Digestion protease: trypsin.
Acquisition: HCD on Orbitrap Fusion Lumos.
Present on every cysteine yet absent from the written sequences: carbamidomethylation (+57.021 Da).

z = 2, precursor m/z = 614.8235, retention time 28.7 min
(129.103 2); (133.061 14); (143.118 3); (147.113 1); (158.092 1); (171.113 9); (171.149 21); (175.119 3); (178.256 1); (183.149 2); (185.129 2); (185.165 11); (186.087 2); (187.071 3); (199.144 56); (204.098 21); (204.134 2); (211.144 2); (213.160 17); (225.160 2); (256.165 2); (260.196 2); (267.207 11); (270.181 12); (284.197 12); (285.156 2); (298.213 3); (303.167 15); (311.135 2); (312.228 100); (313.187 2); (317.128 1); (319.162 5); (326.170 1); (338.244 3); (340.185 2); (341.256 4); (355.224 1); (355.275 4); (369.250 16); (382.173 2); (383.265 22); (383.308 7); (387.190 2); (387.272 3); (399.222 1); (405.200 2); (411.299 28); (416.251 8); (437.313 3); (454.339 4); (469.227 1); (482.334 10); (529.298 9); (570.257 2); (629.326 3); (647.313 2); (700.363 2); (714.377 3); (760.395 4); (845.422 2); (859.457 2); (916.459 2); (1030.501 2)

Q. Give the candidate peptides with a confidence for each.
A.
  VVNAMGQPIDGK: 99%

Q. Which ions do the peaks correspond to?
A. y1-H2O at 129.103 | y1 at 147.113 | a2 at 171.149 | b2 at 199.144 | y2 at 204.134 | internal VNA at 285.156 | b3 at 313.187 | internal NAM at 317.128 | y3 at 319.162 | internal PID at 326.170 | y5 at 529.298 | y7 at 714.377 | y8 at 845.422 | y9 at 916.459 | y10 at 1030.501

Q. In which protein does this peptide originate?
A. ATP synthase subunit alpha (atpA, Q2RFX7), residues 107 to 118 (other genes whose proteins hold it: 1).